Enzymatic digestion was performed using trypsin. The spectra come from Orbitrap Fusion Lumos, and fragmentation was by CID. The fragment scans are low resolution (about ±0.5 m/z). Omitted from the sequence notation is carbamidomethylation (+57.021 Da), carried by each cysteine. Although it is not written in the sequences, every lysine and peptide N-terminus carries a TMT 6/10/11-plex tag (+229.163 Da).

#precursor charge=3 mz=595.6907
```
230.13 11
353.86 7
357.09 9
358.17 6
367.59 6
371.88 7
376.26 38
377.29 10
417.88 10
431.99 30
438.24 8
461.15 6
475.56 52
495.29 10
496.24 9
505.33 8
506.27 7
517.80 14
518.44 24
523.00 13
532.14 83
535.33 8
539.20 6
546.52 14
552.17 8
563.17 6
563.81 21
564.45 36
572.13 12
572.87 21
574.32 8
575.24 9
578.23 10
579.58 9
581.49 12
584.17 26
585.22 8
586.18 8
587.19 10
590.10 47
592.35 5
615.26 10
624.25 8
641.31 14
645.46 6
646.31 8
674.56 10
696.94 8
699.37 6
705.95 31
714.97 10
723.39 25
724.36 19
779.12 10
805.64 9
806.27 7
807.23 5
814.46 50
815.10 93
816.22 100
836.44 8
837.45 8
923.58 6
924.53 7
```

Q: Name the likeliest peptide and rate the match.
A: KFQSLMSEK 99%

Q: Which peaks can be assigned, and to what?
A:
376.26,y1
377.29,y1 isotope
431.99,b3 2+
475.56,b4 2+
505.33,y2
523.00,b5-H2O 2+
532.14,b5 2+
574.32,y3-H2O
575.24,y3-NH3
590.10,precursor-H2O 3+
592.35,y3
641.31,b7 2+
723.39,y4
836.44,y5
923.58,y6

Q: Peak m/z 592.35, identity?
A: At m/z 592.35 the ion is y3, which denotes the last 3 residues (SEK), charge 1+.

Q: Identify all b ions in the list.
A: b3, b4, b5 and b7.